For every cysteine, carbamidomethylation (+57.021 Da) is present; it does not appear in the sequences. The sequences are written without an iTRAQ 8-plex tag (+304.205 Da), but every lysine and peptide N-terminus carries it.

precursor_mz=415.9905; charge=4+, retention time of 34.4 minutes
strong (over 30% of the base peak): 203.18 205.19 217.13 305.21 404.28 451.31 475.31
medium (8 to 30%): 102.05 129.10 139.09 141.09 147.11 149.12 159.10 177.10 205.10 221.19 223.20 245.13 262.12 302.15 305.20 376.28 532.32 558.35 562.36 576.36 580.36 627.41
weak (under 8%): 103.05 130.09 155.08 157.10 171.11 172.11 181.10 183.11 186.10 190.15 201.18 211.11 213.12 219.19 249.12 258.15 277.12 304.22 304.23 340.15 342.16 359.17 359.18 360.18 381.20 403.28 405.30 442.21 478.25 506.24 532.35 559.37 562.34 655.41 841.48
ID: VATPFGGFEK (very high)
PTMs: only the fixed ones | Molecular formula: C64[13C]14H121N17[15N]2O20 | Share of listed intensity explained: 40% | Backbone bonds with an ion: 5 of 9 | Organism: Felis catus | Neutral mass: 1659.933 Da
Fragment matches: 451.31 (y1), 580.36 (y2), 404.28 (b1), 475.31 (b2), 576.36 (b3), 562.34 (y2-H2O), 558.35 (b3-H2O), 655.41 (b4-H2O), 376.28 (a1), 359.17 (int PFGG), 102.05 (imm(E)), 305.21 (intact tag)

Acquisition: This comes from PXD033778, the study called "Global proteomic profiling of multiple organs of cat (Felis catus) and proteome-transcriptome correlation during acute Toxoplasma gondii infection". Origin (species): Felis catus. Recorded for this sample: time: 7 days post-infection. The proteins had been digested by trypsin. Acquisition was done on TripleTOF 5600.